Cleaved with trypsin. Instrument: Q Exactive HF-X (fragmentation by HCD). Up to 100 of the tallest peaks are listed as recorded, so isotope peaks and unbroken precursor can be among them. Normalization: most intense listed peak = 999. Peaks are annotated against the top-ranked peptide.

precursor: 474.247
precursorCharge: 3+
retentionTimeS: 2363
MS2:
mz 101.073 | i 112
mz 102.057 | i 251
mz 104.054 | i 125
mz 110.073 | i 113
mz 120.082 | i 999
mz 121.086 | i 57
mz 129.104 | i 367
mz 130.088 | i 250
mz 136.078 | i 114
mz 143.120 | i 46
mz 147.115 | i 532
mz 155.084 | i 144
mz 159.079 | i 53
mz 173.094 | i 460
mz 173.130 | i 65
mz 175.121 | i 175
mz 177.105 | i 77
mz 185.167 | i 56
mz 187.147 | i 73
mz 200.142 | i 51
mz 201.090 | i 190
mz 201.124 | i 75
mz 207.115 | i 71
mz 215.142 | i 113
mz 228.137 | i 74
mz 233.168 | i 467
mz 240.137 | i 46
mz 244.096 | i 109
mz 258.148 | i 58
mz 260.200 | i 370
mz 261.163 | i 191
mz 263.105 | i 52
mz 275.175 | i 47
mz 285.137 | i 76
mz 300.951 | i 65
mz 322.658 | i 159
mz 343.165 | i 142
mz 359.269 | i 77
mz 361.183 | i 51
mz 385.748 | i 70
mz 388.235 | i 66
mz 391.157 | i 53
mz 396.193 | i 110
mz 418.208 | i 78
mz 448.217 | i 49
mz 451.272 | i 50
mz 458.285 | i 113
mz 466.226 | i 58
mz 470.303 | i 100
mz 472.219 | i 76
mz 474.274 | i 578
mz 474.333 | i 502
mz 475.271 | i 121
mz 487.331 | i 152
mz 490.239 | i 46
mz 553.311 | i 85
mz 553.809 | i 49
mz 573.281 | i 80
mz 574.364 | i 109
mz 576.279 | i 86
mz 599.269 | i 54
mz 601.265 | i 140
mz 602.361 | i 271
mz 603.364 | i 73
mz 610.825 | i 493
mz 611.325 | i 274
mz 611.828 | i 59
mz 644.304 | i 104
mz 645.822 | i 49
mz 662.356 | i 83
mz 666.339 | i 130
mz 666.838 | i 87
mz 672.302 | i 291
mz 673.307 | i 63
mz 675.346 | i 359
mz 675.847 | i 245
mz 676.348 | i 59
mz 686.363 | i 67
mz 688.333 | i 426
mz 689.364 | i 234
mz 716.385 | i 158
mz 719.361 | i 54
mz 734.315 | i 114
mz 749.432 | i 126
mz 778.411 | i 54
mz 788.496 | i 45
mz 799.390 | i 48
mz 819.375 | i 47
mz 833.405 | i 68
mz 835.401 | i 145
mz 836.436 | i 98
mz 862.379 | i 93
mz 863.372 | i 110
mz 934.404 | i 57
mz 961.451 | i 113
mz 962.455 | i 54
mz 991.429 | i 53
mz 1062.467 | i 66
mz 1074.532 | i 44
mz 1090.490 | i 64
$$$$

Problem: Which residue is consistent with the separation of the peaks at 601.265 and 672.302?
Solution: Peak-to-peak difference 71.037; matches alanine (A), residue mass 71.037.

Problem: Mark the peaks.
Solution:
147.115 y_1 +K
260.200 y_2 +I
359.269 y_3 +V
487.331 y_4 +Q
602.361 y_5 +D
749.432 y_6 +F
553.311 y_9++ +REA
610.825 y_10++ +D
675.346 y_11++ +E
201.090 b_2 +AE
472.219 b_4 +DR
601.265 b_5 +E
672.302 b_6 +A
819.375 b_7 +F
934.404 b_8 +D
1062.467 b_9 +Q
129.104 y_1-H2O
130.088 y_1-NH3
470.303 y_4-NH3
666.339 y_11-H2O++
173.094 a_2
644.304 a_6
200.142 int. QV-CO
228.137 int. QV
244.096 int. DQ
263.105 int. FD
343.165 int. DQV
490.239 int. FDQV
101.073 Q immonium
102.057 E immonium
120.082 F immonium
121.086 F immonium iso1
553.809 y_9++ iso1
603.364 y_5 iso1
611.325 y_10++ iso1
611.828 y_10++ iso2
666.838 y_11-H2O++ iso1
673.307 b_6 iso1
675.847 y_11++ iso1
676.348 y_11++ iso2

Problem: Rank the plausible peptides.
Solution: AEDREAFDQVIK (99%)

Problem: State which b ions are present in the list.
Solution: b2, b4, b5, b6, b7, b8 and b9.